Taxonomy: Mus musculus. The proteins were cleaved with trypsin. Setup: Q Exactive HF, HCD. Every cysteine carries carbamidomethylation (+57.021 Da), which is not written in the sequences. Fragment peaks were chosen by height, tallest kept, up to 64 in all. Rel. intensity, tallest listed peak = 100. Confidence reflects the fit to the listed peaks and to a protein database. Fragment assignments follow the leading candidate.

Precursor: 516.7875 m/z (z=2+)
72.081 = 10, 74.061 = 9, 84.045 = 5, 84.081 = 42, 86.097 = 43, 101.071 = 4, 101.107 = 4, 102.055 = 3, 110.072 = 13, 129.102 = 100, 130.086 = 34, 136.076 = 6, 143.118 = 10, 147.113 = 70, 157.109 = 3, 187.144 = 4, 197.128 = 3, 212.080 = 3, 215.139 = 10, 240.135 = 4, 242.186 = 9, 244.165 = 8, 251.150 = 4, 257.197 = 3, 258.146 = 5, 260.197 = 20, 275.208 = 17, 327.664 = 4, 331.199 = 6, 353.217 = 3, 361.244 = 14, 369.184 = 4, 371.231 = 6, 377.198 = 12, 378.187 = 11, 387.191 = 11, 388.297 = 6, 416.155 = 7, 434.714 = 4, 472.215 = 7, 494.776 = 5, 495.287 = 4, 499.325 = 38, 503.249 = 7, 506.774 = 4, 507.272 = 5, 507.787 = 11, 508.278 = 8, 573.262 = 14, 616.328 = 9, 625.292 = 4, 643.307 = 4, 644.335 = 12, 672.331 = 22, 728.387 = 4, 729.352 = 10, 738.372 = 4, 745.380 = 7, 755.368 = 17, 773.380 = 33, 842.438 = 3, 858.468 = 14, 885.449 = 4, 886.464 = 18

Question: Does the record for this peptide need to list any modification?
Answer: The answer is no.

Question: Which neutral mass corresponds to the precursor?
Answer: Neutral mass: 1031.560 Da; formula: (m/z − 1.00728) × 2.

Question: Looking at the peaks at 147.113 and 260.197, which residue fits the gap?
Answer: The spacing comes out at 113.084. That corresponds to leucine or isoleucine (L/I), residue mass 113.084.

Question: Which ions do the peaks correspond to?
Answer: 72.081 = imm(V), 74.061 = imm(T), 84.045 = imm(E-H2O), 84.081 = imm(K-NH3), 86.097 = imm(L/I), 101.107 = imm(K), 102.055 = imm(E), 129.102 = y1-H2O, 130.086 = y1-NH3, 147.113 = y1, 187.144 = TL-CO internal, 197.128 = TL-H2O internal, 215.139 = TL internal, 242.186 = y2-H2O, 260.197 = y2, 327.664 = b6-H2O++, 361.244 = y3, 378.187 = b7-H2O++, 387.191 = b7++, 472.215 = b4, 507.787 = prec-H2O++, 508.278 = prec-NH3++, 573.262 = b5, 644.335 = a6, 672.331 = b6, 745.380 = a7, 755.368 = b7-H2O, 773.380 = b7, 858.468 = a8, 886.464 = b8

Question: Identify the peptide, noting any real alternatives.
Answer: REGETVTLK, confident
Likely also present: YDHLGDSPK (2+, m/z 516.24): 244.165 = y2, 331.199 = y3, 416.155 = b3, 503.249 = y5, 616.328 = y6